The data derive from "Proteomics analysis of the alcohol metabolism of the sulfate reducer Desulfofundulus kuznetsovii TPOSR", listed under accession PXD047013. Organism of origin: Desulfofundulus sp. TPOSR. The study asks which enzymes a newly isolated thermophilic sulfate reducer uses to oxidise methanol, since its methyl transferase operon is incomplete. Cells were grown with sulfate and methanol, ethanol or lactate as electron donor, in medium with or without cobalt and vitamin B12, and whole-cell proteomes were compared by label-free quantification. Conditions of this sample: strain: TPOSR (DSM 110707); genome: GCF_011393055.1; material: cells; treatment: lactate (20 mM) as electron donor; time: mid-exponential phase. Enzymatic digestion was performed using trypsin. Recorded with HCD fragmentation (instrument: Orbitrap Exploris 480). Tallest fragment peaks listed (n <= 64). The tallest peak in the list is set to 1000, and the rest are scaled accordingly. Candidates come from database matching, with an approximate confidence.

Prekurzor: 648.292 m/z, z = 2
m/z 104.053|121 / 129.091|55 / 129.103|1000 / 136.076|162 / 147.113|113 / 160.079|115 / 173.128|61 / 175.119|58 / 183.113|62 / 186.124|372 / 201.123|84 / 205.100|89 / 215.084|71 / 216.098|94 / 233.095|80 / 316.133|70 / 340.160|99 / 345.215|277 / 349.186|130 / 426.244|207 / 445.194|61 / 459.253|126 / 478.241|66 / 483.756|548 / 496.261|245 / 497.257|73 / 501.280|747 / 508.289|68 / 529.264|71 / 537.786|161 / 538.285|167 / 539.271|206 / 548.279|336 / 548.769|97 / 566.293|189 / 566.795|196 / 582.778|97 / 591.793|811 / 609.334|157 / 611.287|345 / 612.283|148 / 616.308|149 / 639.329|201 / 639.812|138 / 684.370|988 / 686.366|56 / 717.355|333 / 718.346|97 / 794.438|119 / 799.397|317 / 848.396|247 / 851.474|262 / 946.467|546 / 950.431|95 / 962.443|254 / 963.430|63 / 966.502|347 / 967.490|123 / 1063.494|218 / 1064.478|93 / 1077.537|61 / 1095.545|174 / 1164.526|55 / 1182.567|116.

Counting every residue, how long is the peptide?
The peptide has 11 residues.

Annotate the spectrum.
175.119 [y1]; 501.280 [y4]; 616.308 [y5]; 717.355 [y6]; 848.396 [y7]; 962.443 [y8]; 1063.494 [y9]; 1164.526 [y10]; 582.778 [y10^2]; 233.095 [b2]; 215.084 [b2-H2O]; 316.133 [b3-H2O]; 205.100 [a2]; 104.053 [imm M]

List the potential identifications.
1. MTTNMTDPTQR: 99%
Likely interfering peptide: FGKYDPQNPTK [z=2] - 147.113 [y1]; 345.215 [y3]; 496.261 [b4]; 611.287 [b5]; 684.370 [y6]; 799.397 [y7]